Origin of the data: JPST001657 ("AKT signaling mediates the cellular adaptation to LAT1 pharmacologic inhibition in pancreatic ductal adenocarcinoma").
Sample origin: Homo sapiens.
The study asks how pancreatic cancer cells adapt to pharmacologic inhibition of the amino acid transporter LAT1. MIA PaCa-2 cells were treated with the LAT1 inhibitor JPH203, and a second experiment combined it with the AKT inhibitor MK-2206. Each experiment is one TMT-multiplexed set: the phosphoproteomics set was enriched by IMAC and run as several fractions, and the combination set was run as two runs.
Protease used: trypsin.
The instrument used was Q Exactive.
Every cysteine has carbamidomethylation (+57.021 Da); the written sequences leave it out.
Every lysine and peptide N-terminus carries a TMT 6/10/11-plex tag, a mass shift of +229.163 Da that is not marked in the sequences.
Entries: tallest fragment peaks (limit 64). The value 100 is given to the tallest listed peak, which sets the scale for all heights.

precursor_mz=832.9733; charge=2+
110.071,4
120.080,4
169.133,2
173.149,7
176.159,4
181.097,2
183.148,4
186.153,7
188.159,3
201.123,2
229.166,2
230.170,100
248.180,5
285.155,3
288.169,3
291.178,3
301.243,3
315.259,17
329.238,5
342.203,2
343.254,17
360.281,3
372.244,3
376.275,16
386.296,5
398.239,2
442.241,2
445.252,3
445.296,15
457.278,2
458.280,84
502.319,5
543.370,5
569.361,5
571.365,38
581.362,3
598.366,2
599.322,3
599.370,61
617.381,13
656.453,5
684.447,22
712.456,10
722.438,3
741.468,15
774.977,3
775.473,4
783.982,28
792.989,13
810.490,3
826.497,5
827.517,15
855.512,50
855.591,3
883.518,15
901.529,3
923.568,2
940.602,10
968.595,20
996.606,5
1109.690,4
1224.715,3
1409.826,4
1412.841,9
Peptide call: LDLLGNLPGS(+79.97)K [99%]
Modifications: phosphorylation on S10
Formula: C66[13C]8H128N15[15N]2O23P
Calculated monoisotopic mass: 1663.9316 Da
Precursor error: +0.3 ppm
Share of listed intensity explained: 79%
Bond coverage: 8 of 10
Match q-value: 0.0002
Protein: Proliferation marker protein Ki-67 (MKI67, P46013)
Taxon: Homo sapiens
Precursor neutral mass: 1663.932 Da
Residues whose order the peaks leave open: P8-S10
Annotation: intact tag = 230.170, internal LGN = 285.155, a1 = 315.259, internal DLL = 342.203, b1 = 343.254, y1 = 376.275, internal LLGN = 398.239, y2-H3PO4 = 445.296, b2 = 458.280, y3-H3PO4 = 502.319, a3 = 543.370, b3 = 571.365, y4-H3PO4 = 599.370, a4 = 656.453, b4 = 684.447, y5-H3PO4 = 712.456, b5 = 741.468, prec-H3PO4 2+ = 783.982, y6-H3PO4 = 826.497, a6 = 827.517, b6 = 855.512, y7-H3PO4 = 883.518, a7 = 940.602, b7 = 968.595, y8-H3PO4 = 996.606, y9-H3PO4 = 1109.690, y10-H3PO4 = 1224.715